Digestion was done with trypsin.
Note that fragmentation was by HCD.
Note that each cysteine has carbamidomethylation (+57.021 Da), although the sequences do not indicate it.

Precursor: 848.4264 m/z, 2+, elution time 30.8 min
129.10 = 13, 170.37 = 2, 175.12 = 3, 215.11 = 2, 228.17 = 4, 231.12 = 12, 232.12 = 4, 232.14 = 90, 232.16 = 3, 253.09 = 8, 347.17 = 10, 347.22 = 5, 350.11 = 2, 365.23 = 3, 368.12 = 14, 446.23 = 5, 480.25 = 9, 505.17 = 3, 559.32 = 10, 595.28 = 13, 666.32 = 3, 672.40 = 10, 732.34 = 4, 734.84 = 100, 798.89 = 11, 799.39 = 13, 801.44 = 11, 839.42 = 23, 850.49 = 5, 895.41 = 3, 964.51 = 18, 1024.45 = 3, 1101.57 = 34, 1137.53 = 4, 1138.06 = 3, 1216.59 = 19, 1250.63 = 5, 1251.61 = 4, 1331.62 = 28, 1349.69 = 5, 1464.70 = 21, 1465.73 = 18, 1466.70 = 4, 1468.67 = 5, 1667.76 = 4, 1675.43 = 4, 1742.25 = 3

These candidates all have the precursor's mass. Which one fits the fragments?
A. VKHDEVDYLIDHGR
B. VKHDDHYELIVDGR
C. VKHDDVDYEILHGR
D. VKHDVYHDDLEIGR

B - VKHDDHYELIVDGR. Count of matched b and y ions: 12 for A, 26 for B, 14 for C and 12 for D.

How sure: 99%
Matched peaks: 175.12 (y1) | 232.14 (y2) | 347.17 (y3) | 446.23 (y4) | 559.32 (y5) | 672.40 (y6) | 801.44 (y7) | 964.51 (y8) | 1101.57 (y9) | 1216.59 (y10) | 1331.62 (y11) | 666.32 (y11^2+) | 1468.67 (y12) | 734.84 (y12^2+) | 798.89 (y13^2+) | 228.17 (b2) | 365.23 (b3) | 480.25 (b4) | 595.28 (b5) | 732.34 (b6) | 895.41 (b7) | 1024.45 (b8) | 1137.53 (b9) | 1250.63 (b10) | 1349.69 (b11) | 1464.70 (b12) | 215.11 (y2-NH3) | 347.22 (b3-H2O) | 839.42 (prec-H2O^2+) | 253.09 (int(HD)) | 368.12 (int(HDD)) | 799.39 (y13^2+ iso1)